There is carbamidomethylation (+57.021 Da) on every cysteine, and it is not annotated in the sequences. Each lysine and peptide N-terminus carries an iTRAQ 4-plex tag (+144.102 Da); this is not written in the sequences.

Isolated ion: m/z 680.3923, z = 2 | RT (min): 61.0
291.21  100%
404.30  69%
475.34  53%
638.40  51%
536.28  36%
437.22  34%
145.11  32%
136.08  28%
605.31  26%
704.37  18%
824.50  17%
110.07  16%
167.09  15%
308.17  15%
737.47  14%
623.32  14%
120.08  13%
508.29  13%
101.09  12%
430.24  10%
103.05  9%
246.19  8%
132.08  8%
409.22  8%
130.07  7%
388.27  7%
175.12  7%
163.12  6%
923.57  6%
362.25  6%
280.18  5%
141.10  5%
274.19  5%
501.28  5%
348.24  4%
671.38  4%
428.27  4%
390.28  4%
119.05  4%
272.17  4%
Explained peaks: 136.08 imm. Y; 145.11 intact tag; 274.19 y1-NH3; 280.18 a1; 291.21 y1; 308.17 b1; 404.30 y2; 409.22 a2; 437.22 b2; 475.34 y3; 508.29 a3; 536.28 b3; 605.31 b4-H2O; 623.32 b4; 638.40 y4; 671.38 parent-H2O^2+; 704.37 b5-H2O; 737.47 y5; 824.50 y6; 923.57 y7
First choice: YEVSVYALK, probability 0.99
Formula: C59[13C]6H102N12[15N]2O17; Calculated mass: 1358.7689 Da; Explained intensity: 78%; Cleavages seen: 8 of 8; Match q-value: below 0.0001; Organism: Homo sapiens; Neutral mass: 1358.770 Da; Stretches of unproven order: none

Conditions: The sample was sourced from Homo sapiens. Sample conditions: material: brain vessel tissue; groups in itraq mix: control and three intracranial aneurysm subgroups (pooled). The proteins were cleaved with trypsin. Fragmentation: HCD; instrument: LTQ Orbitrap.